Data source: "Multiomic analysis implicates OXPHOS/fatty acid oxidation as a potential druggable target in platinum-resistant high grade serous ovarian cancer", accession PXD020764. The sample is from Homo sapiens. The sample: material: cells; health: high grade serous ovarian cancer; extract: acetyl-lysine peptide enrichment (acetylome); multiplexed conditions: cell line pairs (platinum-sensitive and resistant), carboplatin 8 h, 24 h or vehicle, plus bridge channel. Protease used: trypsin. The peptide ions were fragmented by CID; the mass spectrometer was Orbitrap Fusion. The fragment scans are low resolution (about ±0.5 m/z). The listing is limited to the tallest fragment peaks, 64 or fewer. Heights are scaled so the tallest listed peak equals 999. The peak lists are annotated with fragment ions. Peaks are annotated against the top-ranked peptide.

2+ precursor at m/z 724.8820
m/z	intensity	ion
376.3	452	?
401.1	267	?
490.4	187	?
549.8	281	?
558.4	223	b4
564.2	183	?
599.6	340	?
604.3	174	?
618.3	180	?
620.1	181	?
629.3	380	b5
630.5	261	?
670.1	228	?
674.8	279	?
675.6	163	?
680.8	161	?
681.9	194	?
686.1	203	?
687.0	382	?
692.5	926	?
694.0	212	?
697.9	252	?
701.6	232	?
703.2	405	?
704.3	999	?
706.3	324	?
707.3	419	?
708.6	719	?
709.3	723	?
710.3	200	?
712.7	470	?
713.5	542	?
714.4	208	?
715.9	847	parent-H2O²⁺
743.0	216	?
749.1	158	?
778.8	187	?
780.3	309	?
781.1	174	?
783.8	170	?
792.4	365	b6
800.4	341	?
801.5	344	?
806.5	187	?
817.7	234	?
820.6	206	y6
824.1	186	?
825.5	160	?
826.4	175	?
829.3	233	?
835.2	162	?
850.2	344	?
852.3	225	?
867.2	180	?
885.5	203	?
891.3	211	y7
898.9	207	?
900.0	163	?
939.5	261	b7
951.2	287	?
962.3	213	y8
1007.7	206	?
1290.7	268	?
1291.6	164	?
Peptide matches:
- [+229.1629]-SGLAAYFFMGR (0.90)
Modifications: a TMT 6/10/11-plex tag on the N-terminus; Error: +0.7 ppm; Share of listed intensity explained: 14%; Cleavages seen: 5 of 10; Organism: Homo sapiens; Order taken from the database: S1-L3, F8-R11